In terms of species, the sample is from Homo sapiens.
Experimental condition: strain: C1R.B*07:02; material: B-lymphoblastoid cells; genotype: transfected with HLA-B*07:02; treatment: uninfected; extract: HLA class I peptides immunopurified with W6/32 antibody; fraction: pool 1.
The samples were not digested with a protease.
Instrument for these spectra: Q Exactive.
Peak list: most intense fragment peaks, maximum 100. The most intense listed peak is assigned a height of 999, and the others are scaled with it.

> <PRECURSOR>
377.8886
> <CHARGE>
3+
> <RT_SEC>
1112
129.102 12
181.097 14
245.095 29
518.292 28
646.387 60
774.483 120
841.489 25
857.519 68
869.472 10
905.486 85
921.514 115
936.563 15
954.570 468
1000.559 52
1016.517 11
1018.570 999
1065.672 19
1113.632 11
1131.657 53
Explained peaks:
m/z 518.292: y4
m/z 646.387: y5 +K
m/z 774.483: y6 +K
m/z 921.514: y7 +M(+15.99)
m/z 1018.570: y8 +P
m/z 1000.559: b8
m/z 857.519: y7-CH4SO
m/z 954.570: y8-CH4SO
m/z 936.563: b8-CH4SO
m/z 1131.657: p
m/z 245.095: int. PM(+15.99)
Hits:
1) LPM(+15.99)KKERTL (confidence 0.99)
Formula: C49H90N14O14S
Calculated mass: 1130.6482 Da
Share of listed intensity explained: 91%
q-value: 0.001
Source protein: Ubiquitin carboxyl-terminal hydrolase 15 (USP15, Q9Y4E8)
Protein's organism: Homo sapiens
Neutral mass: 1130.644 Da
Order not shown by the fragments: E6-T8